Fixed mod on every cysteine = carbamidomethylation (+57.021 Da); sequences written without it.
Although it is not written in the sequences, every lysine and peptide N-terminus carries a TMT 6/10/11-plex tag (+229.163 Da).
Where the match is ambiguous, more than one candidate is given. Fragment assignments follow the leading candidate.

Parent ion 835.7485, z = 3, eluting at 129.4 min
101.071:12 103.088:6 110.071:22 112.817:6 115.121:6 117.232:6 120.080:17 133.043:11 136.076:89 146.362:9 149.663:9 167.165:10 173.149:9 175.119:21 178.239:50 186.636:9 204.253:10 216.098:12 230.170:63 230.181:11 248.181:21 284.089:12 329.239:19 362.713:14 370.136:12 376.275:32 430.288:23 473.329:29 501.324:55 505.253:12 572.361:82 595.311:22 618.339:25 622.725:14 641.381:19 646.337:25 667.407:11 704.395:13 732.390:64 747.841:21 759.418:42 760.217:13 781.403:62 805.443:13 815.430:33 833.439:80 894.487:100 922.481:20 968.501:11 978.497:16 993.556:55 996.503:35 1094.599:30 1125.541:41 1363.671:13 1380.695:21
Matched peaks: 175.119 [y1 +R] | 505.253 [y4 +QMA] | 618.339 [y5 +L] | 781.403 [y6 +Y] | 894.487 [y7 +L] | 993.556 [y8 +V] | 1094.599 [y9 +T] | 1380.695 [y12 +GDN] | 329.239 [b1 +V] | 430.288 [b2 +T] | 501.324 [b3 +A] | 572.361 [b4 +A] | 732.390 [b5 +C] | 833.439 [b6 +T] | 996.503 [b7 +Y] | 1125.541 [b8 +E] | 1363.671 [y12-NH3] | 815.430 [b6-H2O] | 978.497 [b7-H2O] | 473.329 [a3] | 704.395 [a5] | 805.443 [a6] | 968.501 [a7] | 216.098 [internal NT] | 101.071 [imm(Q)] | 133.043 [imm(C(cam))] | 136.076 [imm(Y)] | 230.170 [cleaved tag]
Sequence: VTAACTYEGDNTVLYLQMAR [99%]
Mods: only the fixed ones; Formula: C105[13C]4H174N27[15N]O35S2; Monoisotopic mass: 2504.2242 Da; Explained intensity: 69%; Bond coverage: 15 of 19; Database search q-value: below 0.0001; Neutral mass: 2504.224 Da

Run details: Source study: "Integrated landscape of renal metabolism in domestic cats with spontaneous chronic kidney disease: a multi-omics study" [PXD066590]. The sample comes from Felis catus. Experimental condition: material: kidney medulla. Proteolysis: trypsin. Instrument: Orbitrap Fusion Lumos.